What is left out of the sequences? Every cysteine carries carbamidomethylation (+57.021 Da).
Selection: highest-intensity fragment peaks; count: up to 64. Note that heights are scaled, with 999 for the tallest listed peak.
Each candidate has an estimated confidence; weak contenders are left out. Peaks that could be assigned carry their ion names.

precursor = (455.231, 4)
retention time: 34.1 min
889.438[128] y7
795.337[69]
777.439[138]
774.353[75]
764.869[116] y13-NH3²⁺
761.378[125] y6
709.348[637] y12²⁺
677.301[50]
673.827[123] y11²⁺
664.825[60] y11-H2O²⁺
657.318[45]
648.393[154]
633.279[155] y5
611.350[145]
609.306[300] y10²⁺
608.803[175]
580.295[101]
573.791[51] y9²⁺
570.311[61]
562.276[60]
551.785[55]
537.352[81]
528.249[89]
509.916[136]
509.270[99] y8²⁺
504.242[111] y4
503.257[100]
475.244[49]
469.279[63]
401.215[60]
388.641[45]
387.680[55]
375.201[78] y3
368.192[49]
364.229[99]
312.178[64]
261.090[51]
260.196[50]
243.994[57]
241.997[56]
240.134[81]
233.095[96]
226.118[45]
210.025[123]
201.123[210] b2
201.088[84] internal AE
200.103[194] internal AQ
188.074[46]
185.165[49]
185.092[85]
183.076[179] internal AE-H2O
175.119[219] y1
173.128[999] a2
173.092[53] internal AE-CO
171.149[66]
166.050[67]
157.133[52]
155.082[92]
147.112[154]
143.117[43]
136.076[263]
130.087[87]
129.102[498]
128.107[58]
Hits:
  SLAQAEAEKQKEEAER isolated at M+1 [90%]
PTMs: none
Molecular formula: C74H125N23O30
Backbone bonds with an ion: 12 of 15
From protein: Plectin (PLEC, Q15149)
Protein positions: 1793-1808
Neutral mass: 1816.895 Da (M+1 peak)
Order not shown by the fragments: S1-L2, A3-Q4, A14-E15

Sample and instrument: Species sampled: Homo sapiens. Recorded for this sample: material: lung tissue; clinical group: lung adenocarcinoma tumor; method: nanoLC-MS/MS, Q Exactive Plus, data-dependent, label-free. For digestion, trypsin was used. Fragmentation technique: HCD.